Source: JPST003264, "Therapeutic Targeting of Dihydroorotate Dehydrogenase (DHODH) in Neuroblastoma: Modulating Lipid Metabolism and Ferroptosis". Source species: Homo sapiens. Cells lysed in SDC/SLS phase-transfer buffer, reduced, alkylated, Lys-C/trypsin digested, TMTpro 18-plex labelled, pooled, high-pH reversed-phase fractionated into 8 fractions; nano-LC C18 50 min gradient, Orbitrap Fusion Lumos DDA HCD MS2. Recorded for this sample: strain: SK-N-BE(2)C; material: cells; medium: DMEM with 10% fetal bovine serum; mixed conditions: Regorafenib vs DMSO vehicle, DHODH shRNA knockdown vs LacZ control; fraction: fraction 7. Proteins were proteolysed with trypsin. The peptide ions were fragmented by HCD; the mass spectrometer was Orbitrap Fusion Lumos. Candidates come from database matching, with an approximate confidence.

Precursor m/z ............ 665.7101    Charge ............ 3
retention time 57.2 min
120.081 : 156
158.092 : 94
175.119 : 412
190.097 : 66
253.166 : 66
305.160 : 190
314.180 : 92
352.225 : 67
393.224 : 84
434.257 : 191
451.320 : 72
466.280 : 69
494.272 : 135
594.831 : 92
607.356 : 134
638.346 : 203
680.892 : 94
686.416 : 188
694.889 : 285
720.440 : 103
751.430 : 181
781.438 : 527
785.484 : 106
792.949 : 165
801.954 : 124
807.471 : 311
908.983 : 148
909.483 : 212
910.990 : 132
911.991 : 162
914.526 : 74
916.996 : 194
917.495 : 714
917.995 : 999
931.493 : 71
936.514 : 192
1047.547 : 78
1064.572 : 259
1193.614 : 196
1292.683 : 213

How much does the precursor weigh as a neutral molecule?
It is 1994.108 Da, since (m/z − 1.00728) × 3 gives that value.

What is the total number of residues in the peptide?
Residues: 14.

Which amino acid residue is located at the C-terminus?
Arginine (R)

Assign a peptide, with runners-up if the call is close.
* (tmtpro)-ELRVEQESLLTAFR 0.99

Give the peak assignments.
y13++	781.438
y1	175.119
y7	807.471
b9++	694.889
y9	1064.572
y11	1292.683
b8++	638.346
y10	1193.614
y8	936.514
b1	434.257
y2-NH3	305.160
b3-NH3	686.416
b10++	751.430
b11-H2O++	792.949
Imm-F	120.081
y4	494.272
y5	607.356
b11++	801.954
b4-NH3	785.484
y6	720.440
y1-NH3	158.092
b7++	594.831
y3	393.224
y9-NH3	1047.547
b5-NH3	914.526
b5++	466.280
b3++	352.225

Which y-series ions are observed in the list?
y1, y3, y4, y5, y6, y7, y8, y9, y10, y11 and y13.

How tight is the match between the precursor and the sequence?
Theory gives m/z 665.7113; the error is then -1.8 ppm.